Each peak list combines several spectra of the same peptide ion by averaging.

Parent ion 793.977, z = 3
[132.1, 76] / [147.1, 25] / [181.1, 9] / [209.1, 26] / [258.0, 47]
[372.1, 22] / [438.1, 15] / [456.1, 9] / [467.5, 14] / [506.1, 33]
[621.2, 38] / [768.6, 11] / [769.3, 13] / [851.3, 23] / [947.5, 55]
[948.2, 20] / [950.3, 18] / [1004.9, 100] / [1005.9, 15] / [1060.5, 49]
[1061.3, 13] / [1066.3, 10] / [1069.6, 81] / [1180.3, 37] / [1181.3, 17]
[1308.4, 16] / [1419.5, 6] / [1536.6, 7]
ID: NQEN[Deamidated]GNGEVEKDDDDVDDDEK (0.65); alternatively NQENGN[Deamidated]GEVEKDDDDVDDDEK (0.35)
The doubt is over which residue is modified.
Peak assignments, assuming the first: 147.1 = y1; 506.1 = y4; 621.2 = y5; 950.3 = y8; 1180.3 = y10; 1308.4 = y11; 1536.6 = y13; 769.3 = y13++; 947.5 = y17++; 1004.9 = y18++; 1069.6 = y19++; 372.1 = b3; 258.0 = y2-H2O; 1419.5 = y12-H2O; 1060.5 = y19-H2O++; 1181.3 = y10 isotope

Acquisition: Origin (species): Zea mays. Ion dissociation was performed by HCD. Fragment tolerance: 0.5 m/z.